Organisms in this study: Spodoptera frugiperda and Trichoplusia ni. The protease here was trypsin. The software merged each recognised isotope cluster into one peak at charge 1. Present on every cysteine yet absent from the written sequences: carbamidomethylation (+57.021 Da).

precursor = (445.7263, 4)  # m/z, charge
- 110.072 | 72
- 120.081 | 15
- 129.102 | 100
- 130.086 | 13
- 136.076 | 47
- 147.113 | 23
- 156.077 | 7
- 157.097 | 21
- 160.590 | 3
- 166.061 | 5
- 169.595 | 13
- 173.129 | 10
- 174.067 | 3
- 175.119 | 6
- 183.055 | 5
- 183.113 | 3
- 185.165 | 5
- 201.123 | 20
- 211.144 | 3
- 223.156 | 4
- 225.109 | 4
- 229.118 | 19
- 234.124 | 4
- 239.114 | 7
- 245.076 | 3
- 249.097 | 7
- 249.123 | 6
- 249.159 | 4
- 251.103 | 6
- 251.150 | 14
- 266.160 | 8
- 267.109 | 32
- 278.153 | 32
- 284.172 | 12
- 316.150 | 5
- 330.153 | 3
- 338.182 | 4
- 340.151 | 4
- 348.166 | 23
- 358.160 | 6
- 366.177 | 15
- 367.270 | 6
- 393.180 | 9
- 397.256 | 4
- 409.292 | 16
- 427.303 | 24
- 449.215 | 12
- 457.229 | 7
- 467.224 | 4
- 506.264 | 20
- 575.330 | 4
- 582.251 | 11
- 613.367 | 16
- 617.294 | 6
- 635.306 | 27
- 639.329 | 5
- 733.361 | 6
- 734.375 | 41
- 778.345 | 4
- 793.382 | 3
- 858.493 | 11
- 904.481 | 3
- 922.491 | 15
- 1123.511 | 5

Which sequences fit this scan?
HEVTDYLHQM[Oxidation]LLHK
Confidence: 99%
Not ruled out: none in contention

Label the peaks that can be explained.
110.072 H immonium
129.102 y1-H2O
130.086 y1-NH3
136.076 Y immonium
147.113 y1
225.109 b4-H2O^2+
239.114 a2
249.097 b2-H2O
266.160 y2-H2O
267.109 b2
284.172 y2
316.150 internal VTD
338.182 a3
348.166 b3-H2O
366.177 b3
397.256 y3
449.215 b4-H2O
467.224 b4
582.251 b5
858.493 y7-CH4SO
922.491 y7
1123.511 b9

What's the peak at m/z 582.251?
Peak at m/z 582.251, assigned b5: the first 5 residues (HEVTD), charge 1+.

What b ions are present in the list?
b2, b3, b4, b5 and b9.

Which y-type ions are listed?
y1, y2, y3 and y7.

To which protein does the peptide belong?
Translocation protein SEC62 (LOC118269273, A0A9R0E3X8, Spodoptera frugiperda), residues 79 to 92; number of other genes with the same peptide: 1.